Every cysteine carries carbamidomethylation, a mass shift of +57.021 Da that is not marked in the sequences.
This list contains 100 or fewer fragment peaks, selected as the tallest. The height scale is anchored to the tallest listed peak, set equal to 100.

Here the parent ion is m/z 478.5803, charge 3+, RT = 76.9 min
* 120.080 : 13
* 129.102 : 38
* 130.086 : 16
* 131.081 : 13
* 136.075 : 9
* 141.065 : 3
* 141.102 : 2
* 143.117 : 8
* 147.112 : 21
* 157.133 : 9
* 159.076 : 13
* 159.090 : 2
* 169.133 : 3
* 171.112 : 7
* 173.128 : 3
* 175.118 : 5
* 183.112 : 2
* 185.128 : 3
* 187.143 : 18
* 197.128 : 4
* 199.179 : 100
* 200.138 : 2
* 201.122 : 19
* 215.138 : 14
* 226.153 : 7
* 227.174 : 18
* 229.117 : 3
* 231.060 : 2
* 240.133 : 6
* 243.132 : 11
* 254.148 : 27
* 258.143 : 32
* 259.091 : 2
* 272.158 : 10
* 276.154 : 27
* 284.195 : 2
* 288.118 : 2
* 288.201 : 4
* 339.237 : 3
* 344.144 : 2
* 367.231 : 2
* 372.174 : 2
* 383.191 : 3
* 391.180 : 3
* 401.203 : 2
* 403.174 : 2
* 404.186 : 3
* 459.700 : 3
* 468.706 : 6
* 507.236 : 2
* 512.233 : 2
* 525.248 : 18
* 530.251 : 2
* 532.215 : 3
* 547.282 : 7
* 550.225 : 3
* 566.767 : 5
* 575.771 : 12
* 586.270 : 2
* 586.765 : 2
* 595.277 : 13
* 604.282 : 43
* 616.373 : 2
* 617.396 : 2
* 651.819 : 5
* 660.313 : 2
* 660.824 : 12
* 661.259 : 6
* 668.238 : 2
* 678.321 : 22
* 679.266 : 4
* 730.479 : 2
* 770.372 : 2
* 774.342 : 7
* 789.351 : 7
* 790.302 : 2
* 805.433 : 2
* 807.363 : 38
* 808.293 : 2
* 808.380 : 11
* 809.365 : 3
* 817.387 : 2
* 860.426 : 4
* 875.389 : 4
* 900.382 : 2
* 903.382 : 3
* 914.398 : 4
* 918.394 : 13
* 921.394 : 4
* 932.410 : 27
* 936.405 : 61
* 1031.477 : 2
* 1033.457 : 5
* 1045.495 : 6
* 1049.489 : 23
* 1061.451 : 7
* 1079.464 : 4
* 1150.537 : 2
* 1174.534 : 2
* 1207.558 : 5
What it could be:
#1 LLGTLEEMRDEK [0.99]
Mods: none
Molecular formula: C60H104N16O22S
Calculated mass: 1432.7232 Da
Precursor error: -2.9 ppm
Matched intensity: 75%
From protein: Myosin-4 (Myh4, Q5SX39)
Residues: 773-784
Protein's organism: Mus musculus
Termini: one end was not made by the enzyme
Order not fixed by the main ion series: none
Peak annotations:
199.179: a2
936.405: y7
604.282: y10^2+
807.363: y6
129.102: y1-H2O
258.143: y2-H2O
254.148: internal LGT-H2O
276.154: y2
1049.489: y8
678.321: y5
147.112: y1
525.248: y8^2+
187.143: internal TL-CO
227.174: b2
130.086: y1-NH3
215.138: internal TL
918.394: y7-H2O
159.076: internal GT
595.277: y10-H2O^2+
131.081: internal GT-CO
660.824: y11^2+
575.771: y9^2+
243.132: internal LE
272.158: internal LGT
143.117: internal LG-CO
171.112: internal LG
789.351: y6-H2O
547.282: y4
468.706: y7^2+
1207.558: y10
651.819: y11-H2O^2+
566.767: y9-H2O^2+
197.128: internal TL-H2O
459.700: y7-H2O^2+
391.180: y3
141.065: internal GT-H2O
532.215: internal EMRD
404.186: y6^2+
401.203: internal GTLE
1031.477: y8-H2O
660.313: y5-H2O
1150.537: y9
284.195: b3
372.174: internal LEE
403.174: internal MRD
367.231: b4-H2O
530.251: y4-NH3
259.091: internal EE

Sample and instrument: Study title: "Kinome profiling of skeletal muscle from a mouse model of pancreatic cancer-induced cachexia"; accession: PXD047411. Source species: Mus musculus. Experimental condition: strain: C57BL/6J; material: quadriceps muscle; extract: multiplexed kinase inhibitor bead enrichment. The protease here was trypsin. Mass spectrometer Q Exactive HF, fragmentation HCD.